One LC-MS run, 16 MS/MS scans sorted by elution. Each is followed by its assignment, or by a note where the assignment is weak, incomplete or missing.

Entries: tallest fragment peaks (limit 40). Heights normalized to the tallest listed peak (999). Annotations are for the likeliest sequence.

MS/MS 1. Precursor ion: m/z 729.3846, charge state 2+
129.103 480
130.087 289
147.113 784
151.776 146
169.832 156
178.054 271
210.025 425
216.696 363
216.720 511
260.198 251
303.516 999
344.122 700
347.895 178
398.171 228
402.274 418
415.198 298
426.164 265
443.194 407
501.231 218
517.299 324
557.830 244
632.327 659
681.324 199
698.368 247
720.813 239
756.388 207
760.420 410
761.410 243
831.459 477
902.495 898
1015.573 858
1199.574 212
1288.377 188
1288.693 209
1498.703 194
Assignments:
mz,ion
147.113,y(1)
260.198,y(2)
402.274,y(4)
517.299,y(5)
632.327,y(6)
760.420,y(7)
831.459,y(8)
902.495,y(9)
1015.573,y(10)
557.830,y(11)(2+)
344.122,b(4)
443.194,b(5)
129.103,y(1)-H2O
130.087,y(1)-NH3
426.164,b(5)-NH3
681.324,b(8)-NH3
Top candidate: GGNDVLAAKDDAAIK
Assignment confidence: almost certain
Precursor error: +1.7 ppm | Bonds covered: 10 of 14 | Source protein: Peptide ABC transporter substrate-binding protein (KB449_21935, A0ABT6TL90) | Precursor neutral mass: 1456.755 Da

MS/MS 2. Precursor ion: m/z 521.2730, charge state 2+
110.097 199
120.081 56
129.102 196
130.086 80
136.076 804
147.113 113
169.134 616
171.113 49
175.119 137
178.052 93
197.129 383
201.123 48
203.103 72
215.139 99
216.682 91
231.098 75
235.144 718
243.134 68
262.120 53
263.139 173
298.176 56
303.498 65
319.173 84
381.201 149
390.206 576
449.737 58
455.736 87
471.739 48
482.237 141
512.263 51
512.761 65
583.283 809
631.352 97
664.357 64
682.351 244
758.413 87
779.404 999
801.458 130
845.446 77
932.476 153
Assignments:
mz,ion
175.119,y(1)
319.173,y(3)
482.237,y(4)
583.283,y(5)
682.351,y(6)
779.404,y(7)
390.206,y(7)(2+)
471.739,y(8)(2+)
263.139,b(2)
381.201,y(7)-H2O(2+)
235.144,a(2)
512.263,prec-H2O(2+)
512.761,prec-NH3(2+)
169.134,internal PV-CO
197.129,internal PV
201.123,internal VT
298.176,internal PVT
136.076,Y immonium
Top candidate: VYPVTYGSR
Assignment confidence: almost certain
Precursor error: +2.3 ppm | Bonds covered: 7 of 8 | Source protein: DNA-directed RNA polymerase subunit beta' (rpoC, A0ABT6T964) | Precursor neutral mass: 1040.531 Da

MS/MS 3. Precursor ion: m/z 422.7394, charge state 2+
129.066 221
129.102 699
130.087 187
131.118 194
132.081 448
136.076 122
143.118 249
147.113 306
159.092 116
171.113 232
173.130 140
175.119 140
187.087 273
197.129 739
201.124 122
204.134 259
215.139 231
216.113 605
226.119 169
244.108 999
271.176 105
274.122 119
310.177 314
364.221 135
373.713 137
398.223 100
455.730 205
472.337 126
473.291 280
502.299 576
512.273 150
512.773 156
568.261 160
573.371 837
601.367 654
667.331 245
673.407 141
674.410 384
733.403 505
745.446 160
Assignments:
mz,ion
147.113,y(1)
204.134,y(2)
502.299,y(6)
601.367,y(7)
244.108,b(2)
129.102,y(1)-H2O
130.087,y(1)-NH3
216.113,a(2)
159.092,W immonium
Top candidate: GWVGAGIGK
Assignment confidence: highly likely
Precursor error: +4.7 ppm | Bonds covered: 4 of 8 | Precursor neutral mass: 843.464 Da

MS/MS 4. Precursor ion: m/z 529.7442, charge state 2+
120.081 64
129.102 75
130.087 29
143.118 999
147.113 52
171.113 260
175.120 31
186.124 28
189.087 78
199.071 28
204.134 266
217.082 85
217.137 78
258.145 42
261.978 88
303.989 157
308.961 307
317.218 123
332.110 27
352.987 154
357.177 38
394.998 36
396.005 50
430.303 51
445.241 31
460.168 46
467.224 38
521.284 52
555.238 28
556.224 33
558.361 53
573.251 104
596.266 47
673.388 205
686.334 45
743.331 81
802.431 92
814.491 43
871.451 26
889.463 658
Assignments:
mz,ion
175.120,y(1)
467.224,y(3)
596.266,y(4)
743.331,y(5)
217.082,b(2)
199.071,b(2)-H2O
189.087,a(2)
120.081,F immonium
Top candidate: ESVFEYER
Assignment confidence: highly likely
Precursor error: +2.1 ppm | Bonds covered: 5 of 7 | Precursor neutral mass: 1057.474 Da

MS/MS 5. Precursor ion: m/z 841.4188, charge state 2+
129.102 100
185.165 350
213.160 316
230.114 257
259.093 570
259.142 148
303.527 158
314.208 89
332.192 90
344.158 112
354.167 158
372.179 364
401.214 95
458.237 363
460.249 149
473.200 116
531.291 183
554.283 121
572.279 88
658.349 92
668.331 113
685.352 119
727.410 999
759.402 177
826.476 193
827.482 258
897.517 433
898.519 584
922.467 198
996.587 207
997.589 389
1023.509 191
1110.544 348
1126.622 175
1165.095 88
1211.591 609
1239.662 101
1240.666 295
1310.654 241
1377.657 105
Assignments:
mz,ion
401.214,y(3)
458.237,y(4)
658.349,y(6)
759.402,y(7)
922.467,y(8)
1023.509,y(9)
1110.544,y(10)
1211.591,y(11)
1310.654,y(12)
259.093,b(2)
372.179,b(3)
354.167,b(3)-H2O
554.283,b(5)-H2O
314.208,internal IVT
Top candidate: EEIVTSTYTTVGPER
Assignment confidence: almost certain
Precursor error: +1.4 ppm | Bonds covered: 10 of 14 | Precursor neutral mass: 1680.823 Da

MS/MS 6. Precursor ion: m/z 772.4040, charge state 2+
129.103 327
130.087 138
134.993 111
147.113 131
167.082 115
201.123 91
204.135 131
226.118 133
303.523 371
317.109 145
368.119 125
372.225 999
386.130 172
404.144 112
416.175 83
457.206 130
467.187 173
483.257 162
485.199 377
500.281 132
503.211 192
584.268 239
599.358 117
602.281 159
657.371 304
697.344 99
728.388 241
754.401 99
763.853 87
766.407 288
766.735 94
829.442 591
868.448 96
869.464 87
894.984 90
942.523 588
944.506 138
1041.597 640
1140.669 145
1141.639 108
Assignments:
mz,ion
147.113,y(1)
204.135,y(2)
372.225,y(4)
500.281,y(5)
599.358,y(6)
728.388,y(7)
829.442,y(8)
942.523,y(9)
1041.597,y(10)
1140.669,y(11)
317.109,b(4)
404.144,b(5)
503.211,b(6)
602.281,b(7)
129.103,y(1)-H2O
130.087,y(1)-NH3
483.257,y(5)-NH3
386.130,b(5)-H2O
485.199,b(6)-H2O
584.268,b(7)-H2O
697.344,b(8)-H2O
226.118,internal QP
Top candidate: SGDGSVVLTEVQPAGK
Assignment confidence: almost certain
Precursor error: +2.9 ppm | Bonds covered: 11 of 15 | Source protein: Methionyl-tRNA formyltransferase (fmt, A0ABT6TI61) | Precursor neutral mass: 1542.793 Da

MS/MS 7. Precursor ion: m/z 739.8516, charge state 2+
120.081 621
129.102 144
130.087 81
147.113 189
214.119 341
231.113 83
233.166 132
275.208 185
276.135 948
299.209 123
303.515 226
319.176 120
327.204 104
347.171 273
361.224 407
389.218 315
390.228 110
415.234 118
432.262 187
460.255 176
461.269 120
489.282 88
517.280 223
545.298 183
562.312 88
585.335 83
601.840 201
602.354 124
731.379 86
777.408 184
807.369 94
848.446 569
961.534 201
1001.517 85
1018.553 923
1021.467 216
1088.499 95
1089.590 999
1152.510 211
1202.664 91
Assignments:
mz,ion
147.113,y(1)
807.369,y(7)
1021.467,y(9)
1152.510,y(10)
214.119,b(3)
327.204,b(4)
129.102,y(1)-H2O
130.087,y(1)-NH3
299.209,a(4)
Top candidate: GGVIMDVM[Oxidation]NAEQAK
Assignment confidence: highly likely
Precursor error: -1.3 ppm | Bonds covered: 5 of 13 | Source protein: Pyridoxal 5'-phosphate synthase subunit PdxS (pdxS, A0ABT6TR61) | Precursor neutral mass: 1477.689 Da

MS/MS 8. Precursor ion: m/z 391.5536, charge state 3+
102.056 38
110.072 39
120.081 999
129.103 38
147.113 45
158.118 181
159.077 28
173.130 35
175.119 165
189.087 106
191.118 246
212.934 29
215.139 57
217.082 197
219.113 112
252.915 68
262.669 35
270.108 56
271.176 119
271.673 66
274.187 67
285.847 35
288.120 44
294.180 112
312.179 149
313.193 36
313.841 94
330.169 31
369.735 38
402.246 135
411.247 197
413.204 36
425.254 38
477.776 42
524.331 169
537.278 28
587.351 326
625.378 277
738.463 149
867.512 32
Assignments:
mz,ion
175.119,y(1)
312.179,y(2)
411.247,y(3)
524.331,y(4)
262.669,y(4)(2+)
625.378,y(5)
313.193,y(5)(2+)
738.463,y(6)
369.735,y(6)(2+)
867.512,y(7)
477.776,y(8)(2+)
219.113,b(2)
425.254,y(7)-H2O(2+)
191.118,a(2)
159.077,internal AS
189.087,internal SE-CO
215.139,internal LT
217.082,internal SE
270.108,internal ASE-H2O
288.120,internal ASE
330.169,internal SEL
102.056,E immonium
110.072,H immonium
120.081,F immonium
Top candidate: FASELTLVHR
Assignment confidence: almost certain
Precursor error: +3.4 ppm | Bonds covered: 8 of 9 | Source protein: Thioredoxin reductase (trxB, A0ABT6TRF1) | Precursor neutral mass: 1171.639 Da

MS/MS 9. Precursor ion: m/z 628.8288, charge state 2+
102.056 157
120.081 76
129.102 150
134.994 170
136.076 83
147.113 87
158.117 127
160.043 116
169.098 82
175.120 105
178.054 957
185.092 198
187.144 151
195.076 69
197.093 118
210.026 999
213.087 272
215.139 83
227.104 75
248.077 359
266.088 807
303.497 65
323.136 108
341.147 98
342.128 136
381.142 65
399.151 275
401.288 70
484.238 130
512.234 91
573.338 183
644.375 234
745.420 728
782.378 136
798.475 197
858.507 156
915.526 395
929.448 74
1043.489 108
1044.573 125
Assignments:
mz,ion
175.120,y(1)
401.288,y(3)
573.338,y(5)
644.375,y(6)
745.420,y(7)
858.507,y(8)
915.526,y(9)
1044.573,y(10)
213.087,b(2)
342.128,b(3)
399.151,b(4)
512.234,b(5)
195.076,b(2)-H2O
381.142,b(4)-H2O
185.092,a(2)
484.238,a(5)
102.056,E immonium
Top candidate: DPEGITAGDIIR
Assignment confidence: almost certain
Precursor error: +1.8 ppm | Bonds covered: 8 of 11 | Source protein: Rrf2 family transcriptional regulator (KB449_17355, A0ABT6TKF9) | Precursor neutral mass: 1255.643 Da

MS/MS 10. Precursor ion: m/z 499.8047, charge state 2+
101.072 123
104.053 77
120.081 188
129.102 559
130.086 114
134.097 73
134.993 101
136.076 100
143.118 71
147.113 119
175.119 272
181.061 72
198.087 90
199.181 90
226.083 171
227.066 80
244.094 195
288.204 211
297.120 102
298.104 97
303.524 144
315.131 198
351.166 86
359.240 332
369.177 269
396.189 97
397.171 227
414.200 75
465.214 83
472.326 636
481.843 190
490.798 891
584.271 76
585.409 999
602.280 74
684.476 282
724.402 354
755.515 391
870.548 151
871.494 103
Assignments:
mz,ion
175.119,y(1)
288.204,y(2)
359.240,y(3)
472.326,y(4)
585.409,y(5)
684.476,y(6)
755.515,y(7)
870.548,y(8)
244.094,b(2)
315.131,b(3)
414.200,b(4)
226.083,b(2)-H2O
227.066,b(2)-NH3
297.120,b(3)-H2O
298.104,b(3)-NH3
396.189,b(4)-H2O
397.171,b(4)-NH3
101.072,a(1)
490.798,prec-H2O(2+)
Top candidate: QDAVIIAIR
Assignment confidence: almost certain
Precursor error: +2.8 ppm | Bonds covered: 8 of 8 | Source protein: S-layer homology domain-containing protein (KB449_11300, A0ABT6TFD7) | Precursor neutral mass: 997.595 Da

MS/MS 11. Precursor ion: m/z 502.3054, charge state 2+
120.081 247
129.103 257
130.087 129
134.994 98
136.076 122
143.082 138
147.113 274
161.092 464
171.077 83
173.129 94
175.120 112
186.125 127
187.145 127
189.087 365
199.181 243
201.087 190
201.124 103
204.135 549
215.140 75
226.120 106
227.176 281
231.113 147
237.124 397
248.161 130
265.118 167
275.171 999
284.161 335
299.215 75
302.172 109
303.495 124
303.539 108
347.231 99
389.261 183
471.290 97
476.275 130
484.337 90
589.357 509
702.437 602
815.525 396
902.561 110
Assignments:
mz,ion
147.113,y(1)
248.161,y(2)
347.231,y(3)
476.275,y(4)
589.357,y(5)
702.437,y(6)
815.525,y(7)
902.561,y(8)
189.087,b(2)
302.172,b(3)
129.103,y(1)-H2O
130.087,y(1)-NH3
171.077,b(2)-H2O
284.161,b(3)-H2O
161.092,a(2)
173.129,internal SL-CO
199.181,internal LL-CO
201.124,internal SL
227.176,internal LL
Top candidate: TSLLLEVTK
Assignment confidence: almost certain
Precursor error: +0.1 ppm | Bonds covered: 8 of 8 | Source protein: Phosphopantetheine adenylyltransferase (coaD, A0ABT6TJ42) | Precursor neutral mass: 1002.596 Da

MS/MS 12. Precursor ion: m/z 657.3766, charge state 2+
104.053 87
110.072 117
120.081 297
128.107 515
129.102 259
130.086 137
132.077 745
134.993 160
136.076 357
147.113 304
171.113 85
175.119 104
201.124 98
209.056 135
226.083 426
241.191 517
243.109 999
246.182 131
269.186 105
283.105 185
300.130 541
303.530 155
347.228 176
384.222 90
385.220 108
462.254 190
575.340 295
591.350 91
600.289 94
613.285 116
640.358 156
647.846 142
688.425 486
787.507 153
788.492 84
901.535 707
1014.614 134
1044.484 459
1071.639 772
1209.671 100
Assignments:
mz,ion
147.113,y(1)
246.182,y(2)
347.228,y(3)
462.254,y(4)
575.340,y(5)
688.425,y(6)
901.535,y(8)
1014.614,y(9)
1071.639,y(10)
243.109,b(2)
300.130,b(3)
129.102,y(1)-H2O
130.086,y(1)-NH3
591.350,y(11)-H2O(2+)
226.083,b(2)-NH3
283.105,b(3)-NH3
171.113,internal GI
201.124,internal TV
384.222,internal GINV
Top candidate: NQGINVIIDTVK
Assignment confidence: almost certain
Precursor error: +2.7 ppm | Bonds covered: 9 of 11 | Source protein: NAD(P)/FAD-dependent oxidoreductase (KB449_34315, A0ABT6TT95) | Precursor neutral mass: 1312.739 Da

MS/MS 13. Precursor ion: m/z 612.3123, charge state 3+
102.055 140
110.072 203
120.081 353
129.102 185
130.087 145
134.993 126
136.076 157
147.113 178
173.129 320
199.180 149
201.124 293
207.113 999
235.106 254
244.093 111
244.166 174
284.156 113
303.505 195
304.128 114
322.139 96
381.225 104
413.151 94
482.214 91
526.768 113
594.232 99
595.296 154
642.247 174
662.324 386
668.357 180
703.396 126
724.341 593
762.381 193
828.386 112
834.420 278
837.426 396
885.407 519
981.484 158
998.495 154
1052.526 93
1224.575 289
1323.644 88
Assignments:
mz,ion
147.113,y(1)
244.166,y(2)
381.225,y(3)
668.357,y(6)
828.386,y(7)
885.407,y(8)
998.495,y(9)
482.214,b(4)
595.296,b(5)
724.341,b(6)
837.426,b(7)
1224.575,b(11)
129.102,y(1)-H2O
130.087,y(1)-NH3
102.055,E immonium
110.072,H immonium
Top candidate: HTGWIEILGC[Carbamidomethyl]GMVHPK
Assignment confidence: almost certain
Precursor error: +7.2 ppm | Bonds covered: 11 of 15 | Source protein: Phenylalanine--tRNA ligase alpha subunit (pheS, A0A3D9IX91) | Precursor neutral mass: 1833.915 Da

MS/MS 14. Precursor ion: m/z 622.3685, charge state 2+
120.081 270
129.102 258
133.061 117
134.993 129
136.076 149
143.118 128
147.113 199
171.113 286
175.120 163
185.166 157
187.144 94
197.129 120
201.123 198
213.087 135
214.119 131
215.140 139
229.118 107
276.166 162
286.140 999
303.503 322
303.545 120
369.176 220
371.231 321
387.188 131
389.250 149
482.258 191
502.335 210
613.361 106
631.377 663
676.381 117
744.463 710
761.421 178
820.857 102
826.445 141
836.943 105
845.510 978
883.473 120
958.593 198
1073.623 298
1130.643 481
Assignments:
mz,ion
175.120,y(1)
276.166,y(2)
389.250,y(3)
502.335,y(4)
631.377,y(5)
744.463,y(6)
845.510,y(7)
958.593,y(8)
1073.623,y(9)
1130.643,y(10)
171.113,b(2)
286.140,b(3)
613.361,b(6)
482.258,b(5)-H2O
143.118,a(2)
187.144,internal LT-CO
197.129,internal LT-H2O
201.123,internal DL-CO
215.140,internal LT
229.118,internal DL
387.188,internal GDLT
Top candidate: IGDLTIELITR
Assignment confidence: highly likely
Precursor error: +3.3 ppm | Bonds covered: 10 of 10 | Precursor neutral mass: 1242.722 Da

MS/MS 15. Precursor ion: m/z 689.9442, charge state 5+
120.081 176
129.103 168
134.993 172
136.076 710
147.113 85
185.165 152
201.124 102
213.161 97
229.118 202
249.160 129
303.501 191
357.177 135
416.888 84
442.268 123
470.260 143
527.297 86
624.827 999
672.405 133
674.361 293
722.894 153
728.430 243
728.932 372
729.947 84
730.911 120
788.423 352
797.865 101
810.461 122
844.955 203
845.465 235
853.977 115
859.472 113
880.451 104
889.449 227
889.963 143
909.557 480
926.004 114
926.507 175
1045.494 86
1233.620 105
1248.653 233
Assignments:
mz,ion
147.113,y(1)
1248.653,y(11)
624.827,y(11)(2+)
416.888,y(11)(3+)
674.361,y(12)(2+)
730.911,y(13)(2+)
788.423,y(14)(2+)
844.955,y(15)(2+)
926.507,y(16)(2+)
1233.620,b(11)
797.865,b(14)(2+)
129.103,y(1)-H2O
470.260,y(8)-H2O(2+)
1045.494,b(9)-H2O
185.165,internal IV-CO
201.124,internal ID-CO
213.161,internal IV
229.118,internal ID
120.081,F immonium
136.076,Y immonium
Top candidate: EEDFGKPFIAVC[Carbamidomethyl]NSYIDIVPGHVHLQEFGK
Assignment confidence: about even
Other candidates: EEDFGKPFIAVC[Carbamidomethyl]NSYLDIVPGHVHLQEFGK (about even)
Mass alone cannot separate the I and L versions.
Precursor neutral mass: 3444.685 Da

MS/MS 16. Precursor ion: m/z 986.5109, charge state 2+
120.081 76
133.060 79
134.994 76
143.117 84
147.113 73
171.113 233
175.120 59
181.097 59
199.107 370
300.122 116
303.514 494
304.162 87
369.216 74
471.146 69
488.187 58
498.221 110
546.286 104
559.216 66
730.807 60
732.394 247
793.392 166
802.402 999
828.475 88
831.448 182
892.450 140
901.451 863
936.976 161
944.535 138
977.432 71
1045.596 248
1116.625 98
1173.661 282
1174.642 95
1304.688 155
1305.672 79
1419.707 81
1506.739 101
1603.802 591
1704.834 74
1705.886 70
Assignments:
mz,ion
175.120,y(1)
304.162,y(2)
546.286,y(4)
1304.688,y(12)
1419.707,y(13)
1506.739,y(14)
1603.802,y(15)
802.402,y(15)(2+)
1704.834,y(16)
901.451,y(17)(2+)
936.976,y(18)(2+)
171.113,b(2)
369.216,b(4)
793.392,y(15)-H2O(2+)
892.450,y(17)-H2O(2+)
143.117,a(2)
181.097,internal PT-H2O
199.107,internal PT
498.221,internal PTPSD
Top candidate: VAPTPSDM[Oxidation]GATLVAVLEER
Assignment confidence: almost certain
Precursor error: +4.5 ppm | Bonds covered: 10 of 18 | Source protein: Succinate--CoA ligase [ADP-forming] subunit alpha (sucD, A0ABT6THC8) | Precursor neutral mass: 1971.007 Da

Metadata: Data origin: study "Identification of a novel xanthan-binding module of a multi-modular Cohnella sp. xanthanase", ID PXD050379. Material from Cohnella sp. was analysed. The sample: strain: 56 VKM B-36720; genome: JAZDQE000000000; material: culture supernatant (secretome); extract: in-gel tryptic digest. Digestion was done with trypsin. Mass spectrometer: Q Exactive HF. Fragmentation method: HCD.